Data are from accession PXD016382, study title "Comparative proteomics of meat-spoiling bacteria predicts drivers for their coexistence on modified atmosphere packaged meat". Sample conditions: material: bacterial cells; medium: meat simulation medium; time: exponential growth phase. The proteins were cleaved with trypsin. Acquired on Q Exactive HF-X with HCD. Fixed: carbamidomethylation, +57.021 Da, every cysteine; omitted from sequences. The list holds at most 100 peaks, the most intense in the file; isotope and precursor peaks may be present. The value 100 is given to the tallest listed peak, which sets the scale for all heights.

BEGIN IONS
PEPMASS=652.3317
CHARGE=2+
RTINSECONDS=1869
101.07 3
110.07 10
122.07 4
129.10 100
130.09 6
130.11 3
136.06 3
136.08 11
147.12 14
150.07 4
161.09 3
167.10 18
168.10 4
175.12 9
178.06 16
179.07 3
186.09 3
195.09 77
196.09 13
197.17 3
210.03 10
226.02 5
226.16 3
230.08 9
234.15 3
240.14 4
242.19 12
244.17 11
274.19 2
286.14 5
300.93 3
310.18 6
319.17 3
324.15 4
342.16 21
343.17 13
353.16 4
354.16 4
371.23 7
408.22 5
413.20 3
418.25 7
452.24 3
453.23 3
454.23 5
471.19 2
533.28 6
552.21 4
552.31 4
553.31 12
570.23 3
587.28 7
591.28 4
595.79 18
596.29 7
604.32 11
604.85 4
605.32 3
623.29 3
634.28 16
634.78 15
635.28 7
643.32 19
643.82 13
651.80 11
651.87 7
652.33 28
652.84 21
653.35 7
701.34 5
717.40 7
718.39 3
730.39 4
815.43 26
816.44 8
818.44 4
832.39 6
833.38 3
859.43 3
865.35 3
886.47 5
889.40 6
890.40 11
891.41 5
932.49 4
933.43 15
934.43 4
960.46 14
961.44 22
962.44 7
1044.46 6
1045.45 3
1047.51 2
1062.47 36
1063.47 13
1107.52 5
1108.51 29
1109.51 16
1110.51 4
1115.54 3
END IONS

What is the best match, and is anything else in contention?
LKETMNNYYK, probability 0.99

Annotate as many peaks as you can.
129.10 [y1-H2O], 130.09 [y1-NH3], 130.11 [y1-H2O isotope], 136.08 [immonium Y], 147.12 [y1], 242.19 [b2], 310.18 [y2], 371.23 [b3], 587.28 [y4], 595.79 [y9++], 596.29 [y9++ isotope], 643.32 [prec-H2O++], 643.82 [prec-H2O++ isotope], 652.33 [prec++], 701.34 [y5], 832.39 [y6], 933.43 [y7], 934.43 [y7 isotope], 1044.46 [y8-H2O], 1062.47 [y8], 1063.47 [y8 isotope]

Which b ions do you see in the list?
b2 and b3.